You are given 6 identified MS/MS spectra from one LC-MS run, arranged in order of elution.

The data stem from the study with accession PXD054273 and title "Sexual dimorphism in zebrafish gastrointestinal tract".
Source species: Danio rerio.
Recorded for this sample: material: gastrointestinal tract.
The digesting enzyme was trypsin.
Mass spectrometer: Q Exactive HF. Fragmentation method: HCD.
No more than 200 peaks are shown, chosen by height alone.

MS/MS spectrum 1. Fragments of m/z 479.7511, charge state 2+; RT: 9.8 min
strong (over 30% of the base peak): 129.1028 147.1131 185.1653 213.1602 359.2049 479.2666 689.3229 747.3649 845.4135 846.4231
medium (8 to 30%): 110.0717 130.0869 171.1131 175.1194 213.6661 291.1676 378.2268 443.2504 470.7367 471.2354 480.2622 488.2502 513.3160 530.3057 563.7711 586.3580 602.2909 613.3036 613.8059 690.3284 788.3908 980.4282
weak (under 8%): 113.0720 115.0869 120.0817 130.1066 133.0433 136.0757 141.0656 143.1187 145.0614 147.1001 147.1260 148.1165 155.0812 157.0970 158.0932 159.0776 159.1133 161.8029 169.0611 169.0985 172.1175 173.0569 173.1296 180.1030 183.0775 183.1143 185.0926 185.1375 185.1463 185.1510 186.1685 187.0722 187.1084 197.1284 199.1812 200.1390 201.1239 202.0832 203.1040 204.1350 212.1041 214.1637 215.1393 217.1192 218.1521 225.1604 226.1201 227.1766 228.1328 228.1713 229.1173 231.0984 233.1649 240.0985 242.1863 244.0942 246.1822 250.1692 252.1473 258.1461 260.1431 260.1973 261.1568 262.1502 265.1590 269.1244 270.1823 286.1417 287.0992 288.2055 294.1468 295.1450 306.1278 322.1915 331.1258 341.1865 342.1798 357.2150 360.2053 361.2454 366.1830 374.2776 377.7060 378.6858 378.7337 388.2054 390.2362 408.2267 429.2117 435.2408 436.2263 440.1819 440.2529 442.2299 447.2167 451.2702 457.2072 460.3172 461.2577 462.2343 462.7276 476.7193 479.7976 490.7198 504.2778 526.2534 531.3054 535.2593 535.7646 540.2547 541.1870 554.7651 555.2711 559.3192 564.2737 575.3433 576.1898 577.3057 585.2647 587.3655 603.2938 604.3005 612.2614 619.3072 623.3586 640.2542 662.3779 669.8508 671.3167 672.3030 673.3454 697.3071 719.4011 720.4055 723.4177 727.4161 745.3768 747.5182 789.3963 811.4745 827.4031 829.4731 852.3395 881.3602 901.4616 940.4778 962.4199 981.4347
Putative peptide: IGVSNEPSR
Reliability: 99%
PTMs: none
Formula: C39H67N13O15
Residues the ladder does not order: none
Identified fragments:
y1+: 175.1194
y2+: 262.1502
y3+: 359.2049
y4+: 488.2502
y5+: 602.2909
y6+: 689.3229
y7+: 788.3908
y8+: 845.4135
b2+: 171.1131
b3+: 270.1823
b4+: 357.2150
y1-NH3+: 158.0932
y3-NH3+: 342.1798
y5-NH3+: 585.2647
y6-H2O+: 671.3167
y6-NH3+: 672.3030
y8-H2O+: 827.4031
a2+: 143.1187
a3+: 242.1863
int. SNE: 331.1258
b2+ M+1: 172.1175
y3+ M+1: 360.2053
y5+ M+1: 603.2938
y5+ M+2: 604.3005
y6+ M+1: 690.3284
y7+ M+1: 789.3963
y8+ M+1: 846.4231

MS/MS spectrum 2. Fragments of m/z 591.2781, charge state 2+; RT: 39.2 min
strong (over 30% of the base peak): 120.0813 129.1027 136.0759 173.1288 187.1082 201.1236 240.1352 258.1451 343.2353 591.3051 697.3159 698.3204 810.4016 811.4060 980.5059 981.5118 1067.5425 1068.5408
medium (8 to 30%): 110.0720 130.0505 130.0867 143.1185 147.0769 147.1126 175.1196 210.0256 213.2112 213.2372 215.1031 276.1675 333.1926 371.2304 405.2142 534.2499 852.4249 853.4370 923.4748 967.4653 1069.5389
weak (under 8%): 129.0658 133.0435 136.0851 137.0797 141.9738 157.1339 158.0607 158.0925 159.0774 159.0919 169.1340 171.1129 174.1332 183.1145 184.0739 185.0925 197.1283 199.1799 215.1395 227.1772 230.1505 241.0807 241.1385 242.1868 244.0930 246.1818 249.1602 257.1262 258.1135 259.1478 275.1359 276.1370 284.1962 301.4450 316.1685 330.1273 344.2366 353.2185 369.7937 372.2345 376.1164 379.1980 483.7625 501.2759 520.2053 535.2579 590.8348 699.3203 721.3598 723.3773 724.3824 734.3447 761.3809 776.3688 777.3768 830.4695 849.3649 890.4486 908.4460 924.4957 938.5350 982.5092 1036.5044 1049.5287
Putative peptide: DVDFEKDWK
Reliability: 90%
PTMs: none
Formula: C54H76N12O18
Residues the ladder does not order: D1-V2, F4-K6
Identified fragments:
y1+: 147.1126
y2+: 333.1926
y6+: 852.4249
y7+: 967.4653
b2+: 215.1031
b3+: 330.1273
b6+: 734.3447
b7+: 849.3649
y1-H2O+: 129.1027
y1-NH3+: 130.0867
y2-NH3+: 316.1685
a2+: 187.1082
imm(F): 120.0813
imm(W): 159.0919
Another precursor seems to contribute: ISGLIYEETR, 2+, precursor 590.82. Ions: y1+ 175.1196, b2+ 201.1236, b3+ 258.1451, y2+ 276.1675, b4+ 371.2304, y4+ 534.2499, y5+ 697.3159, y6+ 810.4016, y8+ 980.5059, y9+ 1067.5425

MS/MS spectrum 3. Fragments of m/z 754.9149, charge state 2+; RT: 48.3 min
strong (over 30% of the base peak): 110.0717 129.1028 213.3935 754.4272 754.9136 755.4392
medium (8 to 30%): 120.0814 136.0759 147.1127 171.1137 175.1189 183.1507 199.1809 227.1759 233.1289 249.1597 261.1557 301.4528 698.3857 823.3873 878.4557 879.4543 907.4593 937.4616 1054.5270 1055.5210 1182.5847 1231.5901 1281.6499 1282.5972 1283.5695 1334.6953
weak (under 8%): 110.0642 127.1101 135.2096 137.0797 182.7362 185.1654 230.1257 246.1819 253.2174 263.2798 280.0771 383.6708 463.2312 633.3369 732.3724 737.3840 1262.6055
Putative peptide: KVVQFFNTLQER
Reliability: 90%
PTMs: none
Formula: C69H109N19O19
Residues the ladder does not order: K1-V2, F6-E11
Identified fragments:
y1+: 175.1189
y7+: 907.4593
y8+: 1054.5270
y9+: 1182.5847
y10+: 1281.6499
b11+: 1334.6953
prec++: 754.9136
imm(F): 120.0814
y8+ M+1: 1055.5210

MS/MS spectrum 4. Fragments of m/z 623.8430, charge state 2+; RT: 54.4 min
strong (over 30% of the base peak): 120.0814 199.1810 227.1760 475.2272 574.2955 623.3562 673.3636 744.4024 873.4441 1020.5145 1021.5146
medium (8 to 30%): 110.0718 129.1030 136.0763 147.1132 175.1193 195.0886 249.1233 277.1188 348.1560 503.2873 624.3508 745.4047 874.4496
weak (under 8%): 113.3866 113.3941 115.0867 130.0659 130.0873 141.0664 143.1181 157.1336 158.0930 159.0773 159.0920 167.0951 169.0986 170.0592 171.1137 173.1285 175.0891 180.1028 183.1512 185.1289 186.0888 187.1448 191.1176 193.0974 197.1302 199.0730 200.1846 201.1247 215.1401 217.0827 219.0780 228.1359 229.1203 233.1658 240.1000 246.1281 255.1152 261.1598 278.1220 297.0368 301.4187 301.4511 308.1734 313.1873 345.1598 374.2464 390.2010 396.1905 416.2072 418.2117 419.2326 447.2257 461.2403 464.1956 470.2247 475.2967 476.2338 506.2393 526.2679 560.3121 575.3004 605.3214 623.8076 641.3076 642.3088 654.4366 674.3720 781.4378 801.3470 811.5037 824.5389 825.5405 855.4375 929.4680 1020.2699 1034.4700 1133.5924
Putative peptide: IIFEAVVGNER
Reliability: 99%
PTMs: none
Formula: C56H91N15O17
Residues the ladder does not order: G8-E10
Identified fragments:
y1+: 175.1193
y4+: 475.2272
y5+: 574.2955
y6+: 673.3636
y7+: 744.4024
y8+: 873.4441
y9+: 1020.5145
y10+: 1133.5924
b2+: 227.1760
b3+: 374.2464
b4+: 503.2873
y1-NH3+: 158.0930
y8-H2O+: 855.4375
a2+: 199.1810
int. AV-CO: 143.1181
int. AV: 171.1137
int. IF-CO: 233.1658
int. FE-CO: 249.1233
int. IF: 261.1598
int. FE: 277.1188
int. FEA: 348.1560
int. IFE: 390.2010
int. FEAV: 447.2257
int. IFEA: 461.2403
imm(F): 120.0814
a2+ M+1: 200.1846
int. FE M+1: 278.1220
y4+ M+1: 476.2338
y5+ M+1: 575.3004
y6+ M+1: 674.3720
y7+ M+1: 745.4047
y8+ M+1: 874.4496
y9+ M+1: 1021.5146

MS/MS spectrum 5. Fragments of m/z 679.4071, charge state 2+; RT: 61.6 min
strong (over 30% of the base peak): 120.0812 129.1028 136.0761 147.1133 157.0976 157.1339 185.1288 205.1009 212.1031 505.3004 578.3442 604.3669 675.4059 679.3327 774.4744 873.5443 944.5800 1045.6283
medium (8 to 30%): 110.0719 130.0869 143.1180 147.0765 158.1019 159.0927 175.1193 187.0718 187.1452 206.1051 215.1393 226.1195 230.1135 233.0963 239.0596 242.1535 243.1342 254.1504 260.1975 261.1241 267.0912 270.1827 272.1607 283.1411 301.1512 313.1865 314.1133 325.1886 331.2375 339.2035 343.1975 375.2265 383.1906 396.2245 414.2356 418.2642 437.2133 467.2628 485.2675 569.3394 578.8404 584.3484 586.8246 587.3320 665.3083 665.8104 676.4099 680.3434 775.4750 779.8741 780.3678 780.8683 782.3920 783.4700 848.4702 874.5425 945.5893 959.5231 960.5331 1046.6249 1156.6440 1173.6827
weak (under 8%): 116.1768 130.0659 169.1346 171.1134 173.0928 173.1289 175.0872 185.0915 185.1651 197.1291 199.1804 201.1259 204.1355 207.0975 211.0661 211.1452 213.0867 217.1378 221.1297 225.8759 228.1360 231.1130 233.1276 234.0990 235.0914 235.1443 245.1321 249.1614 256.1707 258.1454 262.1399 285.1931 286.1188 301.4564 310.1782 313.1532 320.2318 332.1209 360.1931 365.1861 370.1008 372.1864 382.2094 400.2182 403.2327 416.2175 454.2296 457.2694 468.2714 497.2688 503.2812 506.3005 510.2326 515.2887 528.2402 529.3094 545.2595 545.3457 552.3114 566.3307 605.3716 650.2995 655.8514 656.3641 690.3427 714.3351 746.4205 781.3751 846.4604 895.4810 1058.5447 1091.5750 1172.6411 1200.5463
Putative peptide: ALQTAVVAVSSALK
Reliability: 99%
PTMs: none
Formula: C60H108N16O19
Residues the ladder does not order: A1-L2
Identified fragments:
y1+: 147.1133
y2+: 260.1975
y3+: 331.2375
y4+: 418.2642
y5+: 505.3004
y6+: 604.3669
y7+: 675.4059
y8+: 774.4744
y9+: 873.5443
y10+: 944.5800
y11+: 1045.6283
y12+: 1173.6827
b2+: 185.1288
b3+: 313.1865
b4+: 414.2356
b5+: 485.2675
b6+: 584.3484
y1-H2O+: 129.1028
y1-NH3+: 130.0869
y12-H2O++: 578.3442
b4-H2O+: 396.2245
b5-H2O+: 467.2628
b6-H2O+: 566.3307
a2+: 157.1339
a3+: 285.1931
int. AV-CO: 143.1180
int. AV: 171.1134
int. TA: 173.0928
int. QT-H2O: 212.1031
int. QT: 230.1135
int. TAV-H2O: 254.1504
int. AVS: 258.1454
int. AVV: 270.1827
int. TAV: 272.1607
int. QTA-H2O: 283.1411
int. QTA: 301.1512
int. LQT-H2O: 325.1886
int. LQT: 343.1975
int. QTAV: 400.2182
y5+ M+1: 506.3005
y12-H2O++ M+1: 578.8404
y6+ M+1: 605.3716
y7+ M+1: 676.4099
y8+ M+1: 775.4750
y9+ M+1: 874.5425
y10+ M+1: 945.5893
y11+ M+1: 1046.6249

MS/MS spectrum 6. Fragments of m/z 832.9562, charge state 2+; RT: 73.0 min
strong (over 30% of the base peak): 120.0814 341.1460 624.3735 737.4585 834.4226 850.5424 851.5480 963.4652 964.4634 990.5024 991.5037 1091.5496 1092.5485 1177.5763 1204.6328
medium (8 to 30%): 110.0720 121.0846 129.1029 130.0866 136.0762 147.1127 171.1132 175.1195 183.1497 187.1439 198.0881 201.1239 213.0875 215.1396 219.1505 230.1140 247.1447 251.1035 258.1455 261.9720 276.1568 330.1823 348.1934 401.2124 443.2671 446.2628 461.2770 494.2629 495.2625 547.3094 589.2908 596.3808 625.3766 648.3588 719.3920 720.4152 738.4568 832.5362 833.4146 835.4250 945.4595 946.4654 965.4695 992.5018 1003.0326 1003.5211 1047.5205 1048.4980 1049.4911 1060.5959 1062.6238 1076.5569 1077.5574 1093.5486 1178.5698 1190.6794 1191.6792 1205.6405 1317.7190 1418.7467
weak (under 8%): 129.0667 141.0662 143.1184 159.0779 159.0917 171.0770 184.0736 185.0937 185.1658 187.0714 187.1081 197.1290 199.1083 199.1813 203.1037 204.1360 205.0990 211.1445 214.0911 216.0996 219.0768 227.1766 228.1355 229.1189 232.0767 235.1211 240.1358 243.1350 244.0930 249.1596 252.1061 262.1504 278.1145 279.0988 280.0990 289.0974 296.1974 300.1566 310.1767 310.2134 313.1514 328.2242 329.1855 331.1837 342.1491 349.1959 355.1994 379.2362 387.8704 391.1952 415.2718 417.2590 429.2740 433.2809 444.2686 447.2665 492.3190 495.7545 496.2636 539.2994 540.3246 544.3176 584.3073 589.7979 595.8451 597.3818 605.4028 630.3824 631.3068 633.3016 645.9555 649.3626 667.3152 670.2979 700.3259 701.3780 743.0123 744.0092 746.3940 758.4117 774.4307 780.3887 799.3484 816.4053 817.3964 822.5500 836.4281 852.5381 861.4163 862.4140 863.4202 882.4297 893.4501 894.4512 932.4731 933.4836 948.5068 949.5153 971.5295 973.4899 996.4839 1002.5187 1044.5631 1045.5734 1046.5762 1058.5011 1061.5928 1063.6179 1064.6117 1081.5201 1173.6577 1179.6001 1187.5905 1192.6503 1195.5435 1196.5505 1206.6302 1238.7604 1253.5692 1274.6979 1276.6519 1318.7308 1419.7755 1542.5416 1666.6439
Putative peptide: FVTLITPFLQNTDR
Reliability: 99%
PTMs: none
Formula: C77H121N19O22
Residues the ladder does not order: F1-V2, F8-L9, Q10-N11, T12-D13
Identified fragments:
y1+: 175.1195
y3+: 391.1952
y5+: 633.3016
y7+: 893.4501
y8+: 990.5024
y8++: 495.7545
y9+: 1091.5496
y10+: 1204.6328
y11+: 1317.7190
b2+: 247.1447
b3+: 348.1934
b4+: 461.2770
y12-NH3++: 701.3780
b3-H2O+: 330.1823
b4-H2O+: 443.2671
a2+: 219.1505
a4+: 433.2809
int. TLI-H2O: 310.2134
int. TLI: 328.2242
int. TLIT: 429.2740
imm(F): 120.0814
imm(F) M+1: 121.0846
b3-H2O+ M+1: 331.1837
b3+ M+1: 349.1959
b4-H2O+ M+1: 444.2686
y8+ M+1: 991.5037
y8+ M+2: 992.5018
y9+ M+1: 1092.5485
y9+ M+2: 1093.5486
y10+ M+1: 1205.6405
y11+ M+1: 1318.7308